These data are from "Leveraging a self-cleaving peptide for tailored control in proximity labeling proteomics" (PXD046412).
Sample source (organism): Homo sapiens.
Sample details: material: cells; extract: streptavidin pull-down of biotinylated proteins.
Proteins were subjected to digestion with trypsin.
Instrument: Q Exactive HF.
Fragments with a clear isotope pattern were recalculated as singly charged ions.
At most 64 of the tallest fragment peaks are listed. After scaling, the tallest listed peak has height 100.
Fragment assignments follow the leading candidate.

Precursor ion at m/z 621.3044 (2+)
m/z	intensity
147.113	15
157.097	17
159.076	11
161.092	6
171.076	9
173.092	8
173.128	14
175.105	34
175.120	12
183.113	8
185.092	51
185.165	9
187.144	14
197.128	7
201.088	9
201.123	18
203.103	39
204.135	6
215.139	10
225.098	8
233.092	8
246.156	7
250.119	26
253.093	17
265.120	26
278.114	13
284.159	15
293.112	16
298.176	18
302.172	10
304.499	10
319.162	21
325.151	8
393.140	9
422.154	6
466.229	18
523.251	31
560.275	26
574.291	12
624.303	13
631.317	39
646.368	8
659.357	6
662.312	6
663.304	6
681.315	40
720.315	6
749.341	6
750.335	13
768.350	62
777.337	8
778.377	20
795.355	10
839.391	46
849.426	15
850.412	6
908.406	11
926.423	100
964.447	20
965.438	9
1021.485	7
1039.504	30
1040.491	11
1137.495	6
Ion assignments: 147.11 -> y1, 319.16 -> y3, 466.23 -> y4, 523.25 -> y5, 624.30 -> y6, 681.32 -> y7, 768.35 -> y8, 839.39 -> y9, 926.42 -> y10, 1039.50 -> y11, 203.10 -> b2, 663.30 -> y7-18, 750.34 -> y8-18, 908.41 -> y10-18, 1021.49 -> y11-18, 185.09 -> b2-18, 298.18 -> b3-18, 175.11 -> a2, 159.08 -> int(SA), 173.13 -> int(LS-28), 183.11 -> int(LS-18), 187.14 -> int(TL-28), 197.13 -> int(TL-18), 201.12 -> int(LS), 215.14 -> int(TL), 284.16 -> int(TLS-18), 302.17 -> int(TLS)
Best candidate: TTLSASGTGFGDK (very high, 99%)
Modifications: none; Calculated mass: 1240.5935 Da; Error: +0.6 ppm; Intensity explained: 60%; Protein match: Nuclear pore complex protein Nup153 (NUP153, P49790); Observed mass: 1240.594 Da; Residues the ladder does not order: G11-D12